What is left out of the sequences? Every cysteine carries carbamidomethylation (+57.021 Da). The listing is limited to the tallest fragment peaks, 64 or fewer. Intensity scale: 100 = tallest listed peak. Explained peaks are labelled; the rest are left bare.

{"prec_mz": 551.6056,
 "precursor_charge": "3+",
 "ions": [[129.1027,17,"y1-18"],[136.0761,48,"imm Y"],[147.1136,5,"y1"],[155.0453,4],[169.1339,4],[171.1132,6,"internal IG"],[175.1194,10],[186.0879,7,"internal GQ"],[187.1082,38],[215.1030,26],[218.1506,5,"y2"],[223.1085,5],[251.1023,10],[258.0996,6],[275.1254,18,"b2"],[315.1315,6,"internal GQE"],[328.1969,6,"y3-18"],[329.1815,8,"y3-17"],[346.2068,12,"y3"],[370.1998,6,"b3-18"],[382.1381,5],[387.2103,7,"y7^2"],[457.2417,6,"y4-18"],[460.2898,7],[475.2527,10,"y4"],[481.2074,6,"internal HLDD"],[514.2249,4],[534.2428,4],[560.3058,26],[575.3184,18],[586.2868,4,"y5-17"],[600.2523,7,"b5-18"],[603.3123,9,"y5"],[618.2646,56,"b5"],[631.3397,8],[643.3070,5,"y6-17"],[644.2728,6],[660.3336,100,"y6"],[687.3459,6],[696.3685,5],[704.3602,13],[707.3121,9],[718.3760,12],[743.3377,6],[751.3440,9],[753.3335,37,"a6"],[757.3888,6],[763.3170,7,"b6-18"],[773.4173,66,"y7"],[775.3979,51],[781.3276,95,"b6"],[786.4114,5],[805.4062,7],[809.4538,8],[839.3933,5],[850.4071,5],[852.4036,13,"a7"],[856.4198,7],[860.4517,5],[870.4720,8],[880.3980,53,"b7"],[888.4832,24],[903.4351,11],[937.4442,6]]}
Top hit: HHLDDYVIGQEQAK (confidence 99%)
Share of listed intensity explained: 62%; Cleavages seen: 10 of 13; Protein: ATP-dependent Clp protease ATP-binding subunit ClpX (clpX, A0A7H8UL20); Location: 72-85; Organism: Enterobacter cloacae; Order not shown by the fragments: L3-D5

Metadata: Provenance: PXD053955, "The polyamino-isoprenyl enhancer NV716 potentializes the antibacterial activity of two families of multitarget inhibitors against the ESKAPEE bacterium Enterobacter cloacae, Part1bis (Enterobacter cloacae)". Source species: Enterobacter cloacae. Sample details: strain: ATCC 23355; material: cell lysate; extract: streptavidin enrichment of click-labelled proteins. The protease used was trypsin. Mass spectrometer: Q Exactive Plus. Fragments with a clear isotope pattern were recalculated as singly charged ions.